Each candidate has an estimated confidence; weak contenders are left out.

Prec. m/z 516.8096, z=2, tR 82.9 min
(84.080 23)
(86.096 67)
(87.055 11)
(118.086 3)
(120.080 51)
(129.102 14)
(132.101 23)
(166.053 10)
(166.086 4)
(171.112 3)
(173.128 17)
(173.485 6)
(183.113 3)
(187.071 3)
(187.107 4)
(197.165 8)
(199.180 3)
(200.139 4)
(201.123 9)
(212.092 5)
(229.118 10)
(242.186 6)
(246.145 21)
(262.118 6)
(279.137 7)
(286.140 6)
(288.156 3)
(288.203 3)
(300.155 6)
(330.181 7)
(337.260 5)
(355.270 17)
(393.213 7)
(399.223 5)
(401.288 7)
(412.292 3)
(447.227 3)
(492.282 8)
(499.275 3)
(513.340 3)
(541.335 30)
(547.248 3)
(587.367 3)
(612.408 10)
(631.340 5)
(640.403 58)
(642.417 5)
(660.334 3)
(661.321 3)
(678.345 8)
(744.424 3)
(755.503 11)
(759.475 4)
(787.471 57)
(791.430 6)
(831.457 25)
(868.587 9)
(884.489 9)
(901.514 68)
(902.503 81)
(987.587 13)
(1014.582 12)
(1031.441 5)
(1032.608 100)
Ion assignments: 132.10 (y1 +I) | 246.15 (y2 +N) | 393.21 (y3 +F) | 492.28 (y4 +V) | 678.35 (y6 +GE) | 791.43 (y7 +I) | 242.19 (b2 +KL) | 355.27 (b3 +I) | 412.29 (b4 +G) | 541.34 (b5 +E) | 640.40 (b6 +V) | 787.47 (b7 +F) | 901.51 (b8 +N) | 229.12 (y2-NH3) | 660.33 (y6-H2O) | 661.32 (y6-NH3) | 337.26 (b3-H2O) | 884.49 (b8-NH3) | 513.34 (a5) | 612.41 (a6) | 759.48 (a7) | 1032.61 (prec) | 171.11 (int. IG) | 187.07 (int. GE) | 262.12 (int. FN) | 286.14 (int. GEV) | 300.16 (int. IGE) | 399.22 (int. IGEV) | 84.08 (Imm-K-NH3) | 86.10 (Imm-L/I) | 87.06 (Imm-N) | 120.08 (Imm-F)
Peptide: KLIGEVFNI - almost certain
Calculated mass: 1031.6015 Da
Mass error: +3.0 ppm
Bond coverage: 7 of 8
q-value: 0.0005
From protein: DmX-like protein 2 (DMXL2, Q8TDJ6)
Neutral mass: 1031.605 Da
Stretches of unproven order: K1-L2

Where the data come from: Taxon: Homo sapiens. Experimental condition: run type: fraction series; strain: SK-N-MC expressing HLA-A*02:01; material: cells; health: Ewing sarcoma; treatment: untreated; extract: HLA class I peptides (bb7.2 immunoprecipitation); fraction: 2. Protease digestion: not performed. Acquisition was done on Orbitrap Fusion.